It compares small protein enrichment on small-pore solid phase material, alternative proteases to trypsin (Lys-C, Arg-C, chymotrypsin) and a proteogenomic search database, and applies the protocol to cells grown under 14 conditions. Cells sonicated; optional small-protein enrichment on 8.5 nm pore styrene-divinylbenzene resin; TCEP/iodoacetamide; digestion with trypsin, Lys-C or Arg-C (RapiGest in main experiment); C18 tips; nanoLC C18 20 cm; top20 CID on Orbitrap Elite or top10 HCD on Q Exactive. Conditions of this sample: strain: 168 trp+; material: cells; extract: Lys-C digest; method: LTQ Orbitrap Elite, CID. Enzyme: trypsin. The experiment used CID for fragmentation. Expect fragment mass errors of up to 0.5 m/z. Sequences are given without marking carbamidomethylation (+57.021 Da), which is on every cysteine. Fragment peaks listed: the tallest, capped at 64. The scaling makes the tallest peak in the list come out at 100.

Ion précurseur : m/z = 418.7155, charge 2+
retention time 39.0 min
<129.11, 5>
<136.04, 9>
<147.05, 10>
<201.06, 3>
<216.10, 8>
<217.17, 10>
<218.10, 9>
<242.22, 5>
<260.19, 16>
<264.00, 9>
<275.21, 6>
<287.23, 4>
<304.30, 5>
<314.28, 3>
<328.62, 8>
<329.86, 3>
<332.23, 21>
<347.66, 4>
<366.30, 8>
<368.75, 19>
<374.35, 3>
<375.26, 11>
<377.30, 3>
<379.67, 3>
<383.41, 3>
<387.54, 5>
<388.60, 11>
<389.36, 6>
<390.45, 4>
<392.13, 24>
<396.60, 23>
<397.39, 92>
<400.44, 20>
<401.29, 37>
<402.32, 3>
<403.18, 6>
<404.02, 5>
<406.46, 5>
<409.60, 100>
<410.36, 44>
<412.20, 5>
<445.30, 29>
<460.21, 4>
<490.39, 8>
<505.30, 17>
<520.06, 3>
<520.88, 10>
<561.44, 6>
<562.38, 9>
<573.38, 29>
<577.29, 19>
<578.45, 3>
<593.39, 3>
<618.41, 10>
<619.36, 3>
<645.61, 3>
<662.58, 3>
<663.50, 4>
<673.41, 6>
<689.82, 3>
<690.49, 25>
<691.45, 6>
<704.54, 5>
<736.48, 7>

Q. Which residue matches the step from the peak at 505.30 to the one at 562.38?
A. The separation is 57.08, consistent with glycine (G) at residue mass 57.02.

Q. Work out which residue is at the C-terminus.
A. K = lysine.

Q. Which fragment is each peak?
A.
  147.05 y_1
  275.21 y_3
  332.23 y_4
  445.30 y_5
  573.38 y_6
  736.48 y_7
  368.75 y_7++
  264.00 b_2
  392.13 b_3
  505.30 b_4
  562.38 b_5
  690.49 b_7
  129.11 y_1-H2O
  375.26 b_3-NH3
  673.41 b_7-NH3
  409.60 p-H2O++
  136.04 imm Y
  691.45 b_7 isotope

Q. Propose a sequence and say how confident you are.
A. [Carbamyl]-GYQIGGAK, 0.85

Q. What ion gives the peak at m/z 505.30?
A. Identity of m/z 505.30: b_4 - the first 4 residues (GYQI), charge 1+.

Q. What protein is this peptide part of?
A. UDP-N-acetylenolpyruvoylglucosamine reductase (murB, P18579), residues 246 to 253.

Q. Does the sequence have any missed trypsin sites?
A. No site was missed.

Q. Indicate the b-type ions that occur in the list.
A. b2, b3, b4, b5 and b7.